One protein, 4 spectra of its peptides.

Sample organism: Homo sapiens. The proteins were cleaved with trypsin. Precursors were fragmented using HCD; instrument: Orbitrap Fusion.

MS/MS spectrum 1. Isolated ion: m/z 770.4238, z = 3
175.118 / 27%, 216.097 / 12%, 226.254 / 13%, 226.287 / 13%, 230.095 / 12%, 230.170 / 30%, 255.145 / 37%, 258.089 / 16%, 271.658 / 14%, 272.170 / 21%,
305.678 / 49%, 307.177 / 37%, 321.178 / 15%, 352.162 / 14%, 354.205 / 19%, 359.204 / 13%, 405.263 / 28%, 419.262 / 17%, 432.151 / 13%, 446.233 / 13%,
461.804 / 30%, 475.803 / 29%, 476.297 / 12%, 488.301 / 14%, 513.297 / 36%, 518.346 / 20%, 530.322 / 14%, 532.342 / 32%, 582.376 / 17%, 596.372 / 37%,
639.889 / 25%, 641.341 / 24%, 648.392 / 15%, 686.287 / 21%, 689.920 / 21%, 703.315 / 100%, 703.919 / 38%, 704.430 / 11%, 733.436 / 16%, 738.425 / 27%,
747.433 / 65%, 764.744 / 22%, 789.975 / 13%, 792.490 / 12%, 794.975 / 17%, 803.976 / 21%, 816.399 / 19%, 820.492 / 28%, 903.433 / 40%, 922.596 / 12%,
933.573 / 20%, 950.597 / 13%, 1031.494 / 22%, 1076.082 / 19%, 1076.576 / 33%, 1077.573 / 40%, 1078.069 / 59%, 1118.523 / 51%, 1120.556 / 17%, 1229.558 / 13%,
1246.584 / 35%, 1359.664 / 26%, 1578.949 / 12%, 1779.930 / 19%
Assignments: 175.118 = y1, 216.097 = internal QS, 230.095 = internal PC(cam)-CO, 230.170 = tag ion, 255.145 = y2-NH3, 258.089 = internal PC(cam), 272.170 = y2, 305.678 = b4-NH3++, 352.162 = y6++, 354.205 = b5-NH3++, 359.204 = y3, 419.262 = b6++, 432.151 = internal PC(cam)SS, 446.233 = y4, 475.803 = b7++, 513.297 = b3-NH3, 530.322 = b3, 532.342 = b8++, 596.372 = b9++, 639.889 = b10++, 686.287 = y6-NH3, 703.315 = y6, 703.919 = b11++, 738.425 = b12-H2O++, 747.433 = b12++, 764.744 = p-NH3+++, 794.975 = b13-H2O++, 803.976 = b13++, 816.399 = y7, 820.492 = b6-NH3, 903.433 = y8, 922.596 = a7, 933.573 = b7-NH3, 950.597 = b7, 1031.494 = y9, 1118.523 = y10, 1229.558 = y11-NH3, 1246.584 = y11, 1359.664 = y12, 1779.930 = y16
Best hit: (tmt)-GSRPPLILQSQSLPC(cam)SSPR - high

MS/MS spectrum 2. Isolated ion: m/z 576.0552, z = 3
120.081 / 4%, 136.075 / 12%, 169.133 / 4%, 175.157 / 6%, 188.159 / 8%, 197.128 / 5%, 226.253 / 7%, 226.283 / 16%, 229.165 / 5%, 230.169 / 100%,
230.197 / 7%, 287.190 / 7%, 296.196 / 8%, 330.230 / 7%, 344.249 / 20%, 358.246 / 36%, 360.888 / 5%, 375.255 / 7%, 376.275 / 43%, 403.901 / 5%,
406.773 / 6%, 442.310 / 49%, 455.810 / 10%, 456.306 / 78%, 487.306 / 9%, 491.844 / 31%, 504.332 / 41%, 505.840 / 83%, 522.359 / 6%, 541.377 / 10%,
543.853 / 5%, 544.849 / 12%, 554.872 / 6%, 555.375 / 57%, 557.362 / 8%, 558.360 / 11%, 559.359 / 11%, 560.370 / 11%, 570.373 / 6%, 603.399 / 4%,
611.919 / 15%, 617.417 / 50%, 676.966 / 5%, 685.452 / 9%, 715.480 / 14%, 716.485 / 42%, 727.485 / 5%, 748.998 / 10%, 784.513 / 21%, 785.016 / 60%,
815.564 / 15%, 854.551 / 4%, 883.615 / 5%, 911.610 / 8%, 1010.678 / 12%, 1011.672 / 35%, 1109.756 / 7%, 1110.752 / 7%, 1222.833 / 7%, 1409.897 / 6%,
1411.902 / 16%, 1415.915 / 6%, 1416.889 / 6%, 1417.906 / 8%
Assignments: 169.133 = internal PV-CO, 197.128 = internal PV, 230.169 = tag ion, 287.190 = b1, 296.196 = internal PVV, 330.230 = a2, 358.246 = b3++, 376.275 = y1, 406.773 = b4++, 456.306 = b5++, 487.306 = y2-NH3, 504.332 = y2, 505.840 = b6++, 555.375 = b7++, 570.373 = p-NH3+++, 603.399 = b8-NH3++, 611.919 = b8++, 617.417 = y3, 715.480 = b3, 716.485 = y4, 815.564 = y5, 883.615 = a5, 911.610 = b5, 1010.678 = b6, 1011.672 = y7, 1109.756 = b7, 1110.752 = b7 M+1, 1222.833 = b8
Best hit: (tmt)-GAK(tmt)PVVVLQK(tmt) - high

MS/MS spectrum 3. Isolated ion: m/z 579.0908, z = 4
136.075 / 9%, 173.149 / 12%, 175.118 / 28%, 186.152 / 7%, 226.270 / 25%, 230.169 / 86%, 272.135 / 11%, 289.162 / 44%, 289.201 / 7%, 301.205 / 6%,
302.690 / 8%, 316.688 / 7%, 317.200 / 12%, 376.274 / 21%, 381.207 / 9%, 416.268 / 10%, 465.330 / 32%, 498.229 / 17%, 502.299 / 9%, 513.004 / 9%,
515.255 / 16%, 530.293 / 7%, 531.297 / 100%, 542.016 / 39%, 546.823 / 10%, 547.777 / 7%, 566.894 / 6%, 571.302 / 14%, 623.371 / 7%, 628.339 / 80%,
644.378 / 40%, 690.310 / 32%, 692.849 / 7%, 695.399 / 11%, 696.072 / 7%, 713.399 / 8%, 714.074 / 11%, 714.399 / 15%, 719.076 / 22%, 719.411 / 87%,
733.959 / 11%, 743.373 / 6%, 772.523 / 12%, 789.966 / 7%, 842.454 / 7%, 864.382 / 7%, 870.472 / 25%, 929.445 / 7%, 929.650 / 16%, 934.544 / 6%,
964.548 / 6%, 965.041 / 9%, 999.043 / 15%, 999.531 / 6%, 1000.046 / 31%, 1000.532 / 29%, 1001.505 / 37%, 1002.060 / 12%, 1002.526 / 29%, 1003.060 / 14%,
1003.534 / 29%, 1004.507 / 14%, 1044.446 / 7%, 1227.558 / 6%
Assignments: 136.075 = Y immonium, 230.169 = tag ion, 317.200 = b1, 376.274 = y1, 465.330 = y4++, 513.004 = y7+++, 542.016 = y8+++, 623.371 = y10+++, 690.310 = b4, 692.849 = b8++, 929.650 = y4
Best hit: (tmt)-SEEDSSYK(tmt)PVK(tmt)K(tmt) - high

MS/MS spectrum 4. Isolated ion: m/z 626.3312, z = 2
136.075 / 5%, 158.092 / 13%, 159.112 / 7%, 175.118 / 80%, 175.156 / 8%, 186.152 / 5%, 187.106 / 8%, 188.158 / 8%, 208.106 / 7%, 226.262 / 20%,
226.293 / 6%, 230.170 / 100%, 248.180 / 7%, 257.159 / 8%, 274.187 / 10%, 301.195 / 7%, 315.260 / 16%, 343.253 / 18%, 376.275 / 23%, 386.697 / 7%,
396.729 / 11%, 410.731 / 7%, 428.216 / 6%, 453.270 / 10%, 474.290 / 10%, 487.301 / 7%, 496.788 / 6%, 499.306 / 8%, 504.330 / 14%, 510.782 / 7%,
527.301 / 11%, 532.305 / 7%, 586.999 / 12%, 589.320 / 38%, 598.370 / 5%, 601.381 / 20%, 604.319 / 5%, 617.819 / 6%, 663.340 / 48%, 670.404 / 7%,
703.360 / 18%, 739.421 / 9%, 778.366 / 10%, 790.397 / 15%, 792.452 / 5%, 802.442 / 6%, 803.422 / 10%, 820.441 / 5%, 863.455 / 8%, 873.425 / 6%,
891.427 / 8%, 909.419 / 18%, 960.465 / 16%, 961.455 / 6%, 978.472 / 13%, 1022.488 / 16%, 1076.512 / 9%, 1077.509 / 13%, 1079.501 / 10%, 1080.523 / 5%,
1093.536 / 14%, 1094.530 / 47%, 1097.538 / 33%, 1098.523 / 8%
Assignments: 158.092 = y1-NH3, 175.118 = y1, 230.170 = tag ion, 257.159 = y2-NH3, 274.187 = y2, 315.260 = a1, 343.253 = b1, 474.290 = b2, 589.320 = b3, 617.819 = p-NH3++, 663.340 = y6, 703.360 = b4, 778.366 = y7, 790.397 = b5, 873.425 = b6-H2O, 960.465 = b7-H2O, 961.455 = b7-NH3, 978.472 = b7
Best hit: (tmt)-LMDNSTSVR - high

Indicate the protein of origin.
Nipped-B-like protein (NIPBL, Q6KC79).